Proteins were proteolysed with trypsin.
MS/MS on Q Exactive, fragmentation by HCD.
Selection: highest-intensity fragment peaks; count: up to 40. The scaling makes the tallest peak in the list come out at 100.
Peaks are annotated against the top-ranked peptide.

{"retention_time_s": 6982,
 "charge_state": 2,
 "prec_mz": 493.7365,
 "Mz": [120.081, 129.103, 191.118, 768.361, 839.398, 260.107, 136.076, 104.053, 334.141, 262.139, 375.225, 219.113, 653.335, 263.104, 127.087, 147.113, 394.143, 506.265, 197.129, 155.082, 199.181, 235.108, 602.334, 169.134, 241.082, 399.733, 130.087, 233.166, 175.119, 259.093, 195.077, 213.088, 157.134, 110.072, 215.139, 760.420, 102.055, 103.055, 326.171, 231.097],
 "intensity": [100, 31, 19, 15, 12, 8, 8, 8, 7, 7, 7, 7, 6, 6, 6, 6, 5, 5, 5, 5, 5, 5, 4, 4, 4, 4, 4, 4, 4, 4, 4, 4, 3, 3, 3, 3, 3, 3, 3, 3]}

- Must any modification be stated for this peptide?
  No, none to report.

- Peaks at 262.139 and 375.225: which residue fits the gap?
  The gap comes to 113.086. The residue that fits is leucine or isoleucine (L/I), residue mass 113.084.

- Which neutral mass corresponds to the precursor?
  Mass (neutral) 985.458 Da, computed as (m/z − 1.00728) × 2.

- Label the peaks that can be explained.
    104.053 Imm-M
  120.081 Imm-F
  129.103 y1-H2O
  130.087 y1-NH3
  147.113 y1
  191.118 a2
  219.113 b2
  235.108 internal-DF-CO
  262.139 y2
  263.104 internal-DF
  334.141 b3
  375.225 y3
  394.143 internal-DFM
  506.265 y4
  653.335 y5
  768.361 y6
  839.398 y7

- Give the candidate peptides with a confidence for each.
  FADFMLDK
P(correct): 99%
Other candidates: nothing close

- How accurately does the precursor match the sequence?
  Expected m/z 493.7362; deviation +0.5 ppm.

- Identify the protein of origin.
  Cell division cycle 5 like (CDC5L, A0A8V0XY25, Gallus gallus), residues 1396 to 1403.

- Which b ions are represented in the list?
  b2 and b3.